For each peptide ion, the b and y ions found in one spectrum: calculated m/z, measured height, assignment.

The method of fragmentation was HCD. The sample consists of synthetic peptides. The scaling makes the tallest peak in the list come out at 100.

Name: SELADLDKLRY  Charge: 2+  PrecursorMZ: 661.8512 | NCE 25
182.08 : 1 (y1)
217.08 : 59 (b2)
330.17 : 40 (b3)
338.18 : 9 (y2)
401.20 : 11 (b4)
404.24 : 2 (y6^2)
451.27 : 8 (y3)
461.75 : 8 (y7^2)
497.27 : 27 (y8^2)
516.23 : 14 (b5)
553.81 : 100 (y9^2)
571.31 : 28 (b10^2)
579.36 : 23 (y4)
618.34 : 11 (y10^2)
629.31 : 4 (b6)
694.39 : 24 (y5)
744.34 : 6 (b7)
807.47 : 21 (y6)
872.44 : 1 (b8)
922.50 : 35 (y7)
985.52 : 3 (b9)
993.54 : 38 (y8)
1106.62 : 17 (y9)

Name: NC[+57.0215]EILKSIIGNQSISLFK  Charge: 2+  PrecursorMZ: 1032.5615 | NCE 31
147.11 : 5 (y1)
275.08 : 55 (b2)
294.18 : 35 (y2)
404.12 : 100 (b3)
407.27 : 5 (y3)
494.30 : 45 (y4)
517.21 : 85 (b4)
607.38 : 10 (y5)
630.29 : 30 (b5)
694.41 : 5 (y6)
729.37 : 5 (b13^2)
774.46 : 5 (y14^2)
822.47 : 5 (y7)
845.42 : 25 (b7)
958.50 : 25 (b8)
959.51 : 5 (b17^2)
993.54 : 70 (y9)
1071.59 : 25 (b9)
1106.62 : 40 (y10)
1219.70 : 15 (y11)
1306.74 : 55 (y12)
1434.83 : 30 (y13)
1547.92 : 25 (y14)

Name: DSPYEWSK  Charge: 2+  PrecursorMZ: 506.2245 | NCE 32
147.11 : 6 (y1)
203.07 : 12 (b2)
234.14 : 8 (y2)
405.20 : 100 (y6^2)
420.22 : 17 (y3)
448.71 : 2 (y7^2)
549.27 : 18 (y4)
712.33 : 34 (y5)
809.38 : 29 (y6)

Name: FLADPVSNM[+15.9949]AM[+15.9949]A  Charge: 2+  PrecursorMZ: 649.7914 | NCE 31
237.09 : 40 (y2)
261.16 : 100 (b2)
308.13 : 14 (y3)
332.20 : 17 (b3)
447.22 : 33 (b4)
455.16 : 9 (y4)
544.28 : 5 (b5)
569.21 : 8 (y5)
643.34 : 14 (b6)
656.24 : 16 (y6)
730.38 : 4 (b7)
844.42 : 15 (b8)
852.36 : 31 (y8)
967.39 : 4 (y9)
991.46 : 11 (b9)
1038.42 : 3 (y10)
1062.49 : 12 (b10)

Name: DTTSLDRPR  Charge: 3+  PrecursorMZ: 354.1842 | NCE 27
175.12 : 27 (y1)
214.64 : 24 (y3^2)
217.08 : 6 (b2)
272.17 : 8 (y2)
328.70 : 10 (y5^2)
372.21 : 44 (y6^2)
422.74 : 100 (y7^2)
473.26 : 10 (y8^2)
543.30 : 3 (y4)

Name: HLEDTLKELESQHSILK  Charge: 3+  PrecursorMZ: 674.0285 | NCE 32
147.11 : 73 (y1)
251.15 : 100 (b2)
260.20 : 55 (y2)
460.31 : 9 (y4)
483.75 : 55 (b8^2)
495.22 : 27 (b4)
540.29 : 18 (b9^2)
596.27 : 18 (b5)
597.37 : 18 (y5)
648.33 : 18 (b11^2)
656.37 : 18 (y11^2)
709.35 : 45 (b6)
712.36 : 9 (b12^2)
763.43 : 9 (y13^2)
780.89 : 9 (b13^2)
812.46 : 55 (y7)
824.40 : 27 (b14^2)
837.45 : 9 (b7)
880.94 : 18 (b15^2)
885.47 : 73 (y15^2)
941.51 : 55 (y8)
942.01 : 55 (y16^2)
1054.59 : 45 (y9)
1183.63 : 27 (y10)

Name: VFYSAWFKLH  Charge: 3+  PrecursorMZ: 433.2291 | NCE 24
156.08 : 53 (y1)
247.14 : 18 (b2)
269.16 : 9 (y2)
365.71 : 6 (y5^2)
397.26 : 10 (y3)
401.22 : 12 (y6^2)
444.74 : 23 (y7^2)
526.27 : 100 (y8^2)
544.32 : 20 (y4)
599.81 : 54 (y9^2)
730.40 : 27 (y5)
801.44 : 7 (y6)
888.47 : 16 (y7)

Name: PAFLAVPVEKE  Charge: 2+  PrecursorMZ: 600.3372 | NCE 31
148.06 : 2 (y1)
169.10 : 65 (b2)
276.16 : 23 (y2)
316.17 : 59 (b3)
405.20 : 14 (y3)
429.25 : 19 (b4)
500.29 : 41 (b5)
504.27 : 3 (y4)
599.36 : 24 (b6)
601.32 : 100 (y5)
696.41 : 3 (b7)
700.39 : 24 (y6)
771.42 : 34 (y7)
884.51 : 22 (y8)
924.52 : 4 (b9)
1031.58 : 29 (y9)
1102.61 : 14 (y10)

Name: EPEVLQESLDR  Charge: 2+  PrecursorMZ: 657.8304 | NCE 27
175.12 : 7 (y1)
227.10 : 3 (b2)
290.15 : 9 (y2)
356.15 : 3 (b3)
374.19 : 3 (y6^2)
403.23 : 7 (y3)
430.73 : 5 (y7^2)
455.21 : 4 (b4)
480.26 : 3 (y8^2)
490.26 : 28 (y4)
544.78 : 3 (y9^2)
568.30 : 2 (b5)
593.31 : 13 (y10^2)
619.30 : 47 (y5)
696.36 : 1 (b6)
747.36 : 91 (y6)
825.40 : 7 (b7)
860.45 : 100 (y7)
959.52 : 14 (y8)
1088.56 : 10 (y9)

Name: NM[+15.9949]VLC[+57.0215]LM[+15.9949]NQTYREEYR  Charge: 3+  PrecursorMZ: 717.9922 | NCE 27
175.12 : 3 (y1)
262.09 : 47 (b2)
338.18 : 8 (y2)
361.15 : 21 (b3)
458.22 : 1 (y6^2)
467.22 : 1 (y3)
474.24 : 4 (b4)
508.74 : 1 (y7^2)
629.79 : 5 (y9^2)
703.31 : 9 (y10^2)
759.85 : 21 (y11^2)
839.87 : 63 (y12^2)
896.41 : 100 (y13^2)
945.95 : 77 (y14^2)

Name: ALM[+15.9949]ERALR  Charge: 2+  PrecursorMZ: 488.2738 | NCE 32
175.12 : 100 (y1)
185.13 : 14 (b2)
258.17 : 29 (y4^2)
288.20 : 71 (y2)
801.43 : 14 (b7)

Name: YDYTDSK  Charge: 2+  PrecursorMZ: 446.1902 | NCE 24
147.11 : 4 (y1)
234.14 : 40 (y2)
279.10 : 48 (b2)
307.15 : 3 (y5^2)
349.17 : 10 (y3)
442.16 : 4 (b3)
450.22 : 23 (y4)
613.28 : 100 (y5)
658.24 : 4 (b5)
728.31 : 90 (y6)